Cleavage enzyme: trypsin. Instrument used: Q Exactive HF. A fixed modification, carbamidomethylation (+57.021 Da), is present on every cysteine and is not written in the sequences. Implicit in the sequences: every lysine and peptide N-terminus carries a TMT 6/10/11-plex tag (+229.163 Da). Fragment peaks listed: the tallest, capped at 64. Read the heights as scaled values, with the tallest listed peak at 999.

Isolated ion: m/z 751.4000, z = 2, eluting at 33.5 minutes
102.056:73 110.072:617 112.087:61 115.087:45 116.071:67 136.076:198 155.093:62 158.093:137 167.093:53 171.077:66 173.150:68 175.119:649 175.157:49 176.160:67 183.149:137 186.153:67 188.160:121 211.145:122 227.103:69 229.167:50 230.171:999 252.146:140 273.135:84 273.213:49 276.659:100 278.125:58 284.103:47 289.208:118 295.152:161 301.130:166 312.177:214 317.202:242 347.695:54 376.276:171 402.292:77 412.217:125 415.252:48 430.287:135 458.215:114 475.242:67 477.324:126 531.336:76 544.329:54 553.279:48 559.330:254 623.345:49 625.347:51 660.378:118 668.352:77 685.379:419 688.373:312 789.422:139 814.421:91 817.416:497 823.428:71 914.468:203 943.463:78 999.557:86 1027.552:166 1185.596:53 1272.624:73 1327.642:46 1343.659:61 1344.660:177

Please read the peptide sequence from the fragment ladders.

The precursor, m/z 751.4000 with charge state 2+, has neutral mass 1500.785 Da.

Here is the y series, read from the C-terminus and starting from water plus a proton (19.018):
y1 175.119: +156.101 = R
y2 312.177: +137.058 = H
y3 475.242: +163.065 = Y
y5 685.379: +210.137 = a gap that may be L/I + P (this step gives no order)
y6 814.421: +129.042 = E
y7 943.463: +129.042 = E
y9 1185.596: +242.133 = a gap that may be E + L/I (this step gives no order)
MH+ exceeds the last y ion by 316.20, corresponding to S with the terminal +229.16

Series: b; read from: N-terminus; start: a proton (1.007):
b1 317.202: +316.195 = S with the terminal +229.16
b2 430.287: +113.085 = L/I
b3 559.330: +129.043 = E
b4 688.373: +129.043 = E
b5 817.416: +129.043 = E
b6 914.468: +97.052 = P
b7 1027.552: +113.084 = L/I
Mass difference, last b ion to MH+ minus H2O: 456.23 = residues left unassigned

The assignment is SLEEEPIYHR, and calculation gives its mass as 1500.778 Da. The masses do not tell L from I, so that choice is not read from the ladders.

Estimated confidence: high, 99%
What each peak is:
102.06	immonium E
110.07	immonium H
112.09	immonium R-NH3
136.08	immonium Y
158.09	y1-NH3+
175.12	y1+
183.15	int. PI-CO
211.15	int. PI
227.10	int. EP
230.17	intact tag
273.14	int. YH-CO
289.21	a1+
295.15	y2-NH3+
301.13	int. YH
312.18	y2+
317.20	b1+
402.29	a2+
430.29	b2+
458.22	y3-NH3+
475.24	y3+
531.34	a3+
559.33	b3+
660.38	a4+
668.35	y5-NH3+
685.38	y5+
688.37	b4+
789.42	a5+
814.42	y6+
817.42	b5+
914.47	b6+
943.46	y7+
999.56	a7+
1027.55	b7+
1185.60	y9+